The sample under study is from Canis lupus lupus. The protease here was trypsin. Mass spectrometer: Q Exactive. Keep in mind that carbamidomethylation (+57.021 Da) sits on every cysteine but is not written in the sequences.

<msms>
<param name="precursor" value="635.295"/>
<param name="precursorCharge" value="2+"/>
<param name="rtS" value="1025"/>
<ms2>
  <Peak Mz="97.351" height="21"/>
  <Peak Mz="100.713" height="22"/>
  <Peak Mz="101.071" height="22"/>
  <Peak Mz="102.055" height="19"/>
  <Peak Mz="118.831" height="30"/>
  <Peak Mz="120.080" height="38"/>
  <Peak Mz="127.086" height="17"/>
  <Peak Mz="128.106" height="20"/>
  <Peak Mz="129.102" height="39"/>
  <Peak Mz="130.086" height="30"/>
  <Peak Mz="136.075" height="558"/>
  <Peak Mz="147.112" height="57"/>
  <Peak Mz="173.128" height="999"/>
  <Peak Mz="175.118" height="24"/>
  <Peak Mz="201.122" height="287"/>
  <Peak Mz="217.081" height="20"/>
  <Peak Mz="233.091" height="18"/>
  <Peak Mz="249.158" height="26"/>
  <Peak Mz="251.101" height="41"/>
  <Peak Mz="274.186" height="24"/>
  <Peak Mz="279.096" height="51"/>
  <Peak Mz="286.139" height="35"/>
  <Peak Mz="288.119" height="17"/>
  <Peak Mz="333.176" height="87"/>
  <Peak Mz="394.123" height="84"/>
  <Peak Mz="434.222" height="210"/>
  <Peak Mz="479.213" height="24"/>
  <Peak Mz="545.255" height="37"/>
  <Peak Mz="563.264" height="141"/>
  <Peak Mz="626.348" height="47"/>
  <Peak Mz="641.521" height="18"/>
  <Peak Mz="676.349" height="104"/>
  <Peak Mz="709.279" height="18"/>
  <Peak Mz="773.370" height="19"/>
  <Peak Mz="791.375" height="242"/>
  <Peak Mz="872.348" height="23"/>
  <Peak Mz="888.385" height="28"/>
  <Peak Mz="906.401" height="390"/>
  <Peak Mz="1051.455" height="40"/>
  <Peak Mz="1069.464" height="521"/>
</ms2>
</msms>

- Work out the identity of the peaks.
  173.128: a2
136.075: imm(Y)
1069.464: y9
906.401: y8
201.122: b2
791.375: y7
434.222: y4
563.264: y5
676.349: y6
333.176: y3
394.123: internal YDD
147.112: y1
279.096: internal YD
251.101: internal YD-CO
1051.455: y9-H2O
129.102: y1-H2O
545.255: y5-H2O
130.086: y1-NH3
888.385: y8-H2O
479.213: b4
102.055: imm(E)
773.370: y7-H2O
288.119: internal ETG

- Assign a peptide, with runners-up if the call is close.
  SLYDDIETGEK
Conf.: near certain, 99%
Other contenders: -